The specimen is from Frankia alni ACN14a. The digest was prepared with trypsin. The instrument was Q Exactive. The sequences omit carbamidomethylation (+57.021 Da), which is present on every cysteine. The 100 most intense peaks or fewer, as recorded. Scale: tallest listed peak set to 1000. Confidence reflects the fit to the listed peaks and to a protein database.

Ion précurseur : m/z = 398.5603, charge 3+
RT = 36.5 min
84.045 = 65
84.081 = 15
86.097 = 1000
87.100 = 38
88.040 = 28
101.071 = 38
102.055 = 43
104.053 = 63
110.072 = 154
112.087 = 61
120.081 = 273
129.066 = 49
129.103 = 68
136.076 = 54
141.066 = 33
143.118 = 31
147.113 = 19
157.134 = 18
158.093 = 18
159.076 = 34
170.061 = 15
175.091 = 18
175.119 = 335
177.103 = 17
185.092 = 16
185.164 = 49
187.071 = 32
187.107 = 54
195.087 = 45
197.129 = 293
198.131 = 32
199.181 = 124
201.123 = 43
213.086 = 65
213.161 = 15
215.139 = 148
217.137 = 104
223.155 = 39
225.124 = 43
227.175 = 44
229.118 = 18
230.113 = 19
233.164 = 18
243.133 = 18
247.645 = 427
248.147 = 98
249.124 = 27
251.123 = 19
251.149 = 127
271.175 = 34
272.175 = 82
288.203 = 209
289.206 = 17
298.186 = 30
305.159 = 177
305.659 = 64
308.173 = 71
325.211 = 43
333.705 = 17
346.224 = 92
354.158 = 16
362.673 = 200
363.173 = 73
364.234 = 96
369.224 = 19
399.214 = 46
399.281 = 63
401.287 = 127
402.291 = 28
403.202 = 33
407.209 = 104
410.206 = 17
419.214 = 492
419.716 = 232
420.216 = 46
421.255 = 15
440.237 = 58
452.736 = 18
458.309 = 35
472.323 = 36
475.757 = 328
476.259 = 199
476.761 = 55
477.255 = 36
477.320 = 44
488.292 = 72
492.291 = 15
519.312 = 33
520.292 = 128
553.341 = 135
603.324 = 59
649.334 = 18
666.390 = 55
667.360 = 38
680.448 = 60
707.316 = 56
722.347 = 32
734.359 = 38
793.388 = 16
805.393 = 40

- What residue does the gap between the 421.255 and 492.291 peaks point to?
  The peaks are 71.036 apart, matching alanine (A) with residue mass 71.037.

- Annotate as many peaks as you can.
  175.119 y_1, 288.203 y_2, 401.287 y_3, 472.323 y_4, 308.173 b_3, 421.255 b_4, 492.291 b_5, 722.347 b_7, 793.388 b_8, 158.093 y_1-NH3, 271.175 y_2-NH3, 143.118 a_2, 86.097 immonium L/I, 88.040 immonium D, 110.072 immonium H, 112.087 immonium R-NH3, 87.100 immonium L/I isotope, 289.206 y_2 isotope, 402.291 y_3 isotope

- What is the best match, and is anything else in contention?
  LGHLADDAILR
Confidence in the match: confident, 99%

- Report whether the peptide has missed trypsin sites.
  Missed cleavages: none.